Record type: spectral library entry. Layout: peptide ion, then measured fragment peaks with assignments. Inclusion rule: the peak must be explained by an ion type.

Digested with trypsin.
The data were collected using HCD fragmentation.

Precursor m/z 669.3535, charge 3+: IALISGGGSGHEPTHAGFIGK
110.070	54	imm. H
147.112	93	y1+
157.133	150	a2+
185.128	494	b2+
204.134	115	y2+
298.212	431	b3+
317.216	67	y3+
521.303	94	y5+
697.834	88	y14++
726.360	58	y15++
729.414	82	y7+
754.868	267	y16++
755.368	298	y16++ M+1
789.879	92	y17-NH3++
798.388	856	y17++
798.891	999	y17++ M+1
846.414	68	y18-NH3++
854.931	293	y18++
855.431	410	y18++ M+1
911.474	306	y19++
927.516	252	y9+
1061.556	78	b12-H2O+
Match probability: 99%

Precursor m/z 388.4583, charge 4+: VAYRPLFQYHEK
110.070	227	imm. H
120.079	999	imm. F
129.101	210	y1-H2O+
136.074	553	imm. Y
143.116	240	a2+
147.111	258	y1+
171.112	114	b2+
207.110	228	y3++
258.141	203	y2-H2O+
276.157	150	y2+
391.204	320	internal AYR
413.212	395	y3+
429.185	118	internal QYH
488.259	106	internal AYRP
530.310	381	internal YRPL
576.276	439	y4+
686.320	121	y5-H2O+
687.310	354	y5-NH3+
690.857	253	y10++
704.339	190	y5+
851.391	143	y6+
Match probability: 99%